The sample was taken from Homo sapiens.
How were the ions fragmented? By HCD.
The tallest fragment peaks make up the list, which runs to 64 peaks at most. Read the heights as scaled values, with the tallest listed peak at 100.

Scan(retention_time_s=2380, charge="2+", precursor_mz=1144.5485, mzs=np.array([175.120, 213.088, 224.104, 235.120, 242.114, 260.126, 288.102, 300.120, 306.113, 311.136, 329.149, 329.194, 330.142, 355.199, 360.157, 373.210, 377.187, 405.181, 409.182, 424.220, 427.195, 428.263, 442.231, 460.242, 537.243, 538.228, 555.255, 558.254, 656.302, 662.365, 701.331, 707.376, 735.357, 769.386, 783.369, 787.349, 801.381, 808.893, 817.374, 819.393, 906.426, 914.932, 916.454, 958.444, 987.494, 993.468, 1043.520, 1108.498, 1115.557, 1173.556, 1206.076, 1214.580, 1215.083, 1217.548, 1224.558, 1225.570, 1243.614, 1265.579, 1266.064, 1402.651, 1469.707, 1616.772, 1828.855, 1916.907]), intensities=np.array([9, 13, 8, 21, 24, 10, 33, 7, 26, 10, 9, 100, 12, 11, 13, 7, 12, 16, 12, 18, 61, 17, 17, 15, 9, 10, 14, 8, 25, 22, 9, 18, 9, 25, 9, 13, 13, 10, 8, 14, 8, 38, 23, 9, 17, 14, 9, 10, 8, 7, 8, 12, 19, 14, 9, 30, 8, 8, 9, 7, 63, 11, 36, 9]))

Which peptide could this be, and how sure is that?
ASTLSPDFPEQQAFLTQPHSS
How sure: 99%

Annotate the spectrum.
330.142 → y3+
427.195 → y4+
555.255 → y5+
656.302 → y6+
769.386 → y7+
987.494 → y9+
1115.557 → y10+
1243.614 → y11+
1469.707 → y13+
735.357 → y13++
1616.772 → y14+
808.893 → y14++
1828.855 → y16+
914.932 → y16++
958.444 → y17++
260.126 → b3+
373.210 → b4+
460.242 → b5+
819.393 → b8+
1173.556 → b11+
409.182 → y4-H2O+
537.243 → y5-H2O+
538.228 → y5-NH3+
906.426 → y16-NH3++
242.114 → b3-H2O+
355.199 → b4-H2O+
442.231 → b5-H2O+
801.381 → b8-H2O+
213.088 → int(PD)
235.120 → int(PH)
300.120 → int(SPD)
360.157 → int(PDF)
701.331 → int(PEQQAF)

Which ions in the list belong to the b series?
b3, b4, b5, b8 and b11.

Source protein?
E3 ubiquitin-protein ligase rififylin (RFFL, Q8WZ73), residues 148 to 168.

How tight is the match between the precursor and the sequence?
The theoretical value, m/z 1144.5451, yields a relative error of +3.0 ppm.